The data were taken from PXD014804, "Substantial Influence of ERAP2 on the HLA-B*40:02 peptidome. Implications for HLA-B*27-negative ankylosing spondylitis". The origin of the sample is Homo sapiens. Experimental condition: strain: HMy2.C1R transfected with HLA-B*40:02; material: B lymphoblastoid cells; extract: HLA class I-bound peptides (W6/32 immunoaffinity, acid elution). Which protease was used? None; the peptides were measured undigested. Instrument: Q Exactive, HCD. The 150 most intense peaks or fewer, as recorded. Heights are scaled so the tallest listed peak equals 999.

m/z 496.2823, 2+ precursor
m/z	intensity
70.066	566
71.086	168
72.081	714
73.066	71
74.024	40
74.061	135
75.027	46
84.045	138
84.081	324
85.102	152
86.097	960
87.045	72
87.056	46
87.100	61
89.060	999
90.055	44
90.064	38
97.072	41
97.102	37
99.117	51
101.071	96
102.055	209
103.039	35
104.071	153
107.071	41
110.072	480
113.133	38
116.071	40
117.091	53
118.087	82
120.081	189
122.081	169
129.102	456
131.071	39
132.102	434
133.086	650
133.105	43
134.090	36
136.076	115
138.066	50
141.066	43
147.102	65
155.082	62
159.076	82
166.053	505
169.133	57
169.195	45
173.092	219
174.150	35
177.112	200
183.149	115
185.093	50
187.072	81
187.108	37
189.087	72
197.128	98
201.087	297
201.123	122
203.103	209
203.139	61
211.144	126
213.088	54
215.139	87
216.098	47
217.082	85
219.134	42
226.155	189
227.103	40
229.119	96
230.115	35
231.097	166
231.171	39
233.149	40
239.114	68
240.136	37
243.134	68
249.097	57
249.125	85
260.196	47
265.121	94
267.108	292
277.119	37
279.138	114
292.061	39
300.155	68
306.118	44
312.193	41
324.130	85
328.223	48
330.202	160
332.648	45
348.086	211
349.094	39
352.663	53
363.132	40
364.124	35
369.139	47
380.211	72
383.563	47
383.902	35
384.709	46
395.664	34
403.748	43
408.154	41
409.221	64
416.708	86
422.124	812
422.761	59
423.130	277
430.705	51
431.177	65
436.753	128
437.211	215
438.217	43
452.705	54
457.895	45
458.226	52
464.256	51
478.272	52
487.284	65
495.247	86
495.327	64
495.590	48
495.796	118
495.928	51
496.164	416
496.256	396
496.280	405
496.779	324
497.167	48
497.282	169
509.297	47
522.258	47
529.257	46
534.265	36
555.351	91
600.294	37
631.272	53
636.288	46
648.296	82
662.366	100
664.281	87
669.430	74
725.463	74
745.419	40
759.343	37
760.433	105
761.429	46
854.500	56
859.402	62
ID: HEGLPKPLT
Confidence in the match: very strong, 99%
PTMs: none
Precursor error: +0.2 ppm
Backbone bonds with an ion: 8 of 8
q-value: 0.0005
Measured neutral mass: 990.550 Da
Stretches of unproven order: none
Peak annotations:
Imm-P: 70.066
Imm-T: 74.061
Imm-E-H2O: 84.045
Imm-K-NH3: 84.081
Imm-L/I: 86.097
Imm-L/I iso1: 87.100
y1-H2O: 102.055
Imm-H: 110.072
y2-H2O: 215.139
y2: 233.149
a2: 239.114
b2-H2O: 249.097
b2: 267.108
int EGL: 300.155
b3-H2O: 306.118
y3-H2O: 312.193
b3: 324.130
y3: 330.202
b7^2+: 380.211
a4: 409.221
b8^2+: 436.753
b4: 437.211
b4 iso1: 438.217
precursor-H2O^2+: 487.284
precursor^2+: 496.280
precursor^2+ iso1: 496.779
precursor^2+ iso2: 497.282
b5: 534.265
y5: 555.351
b6: 662.366
y7: 725.463
y8: 854.500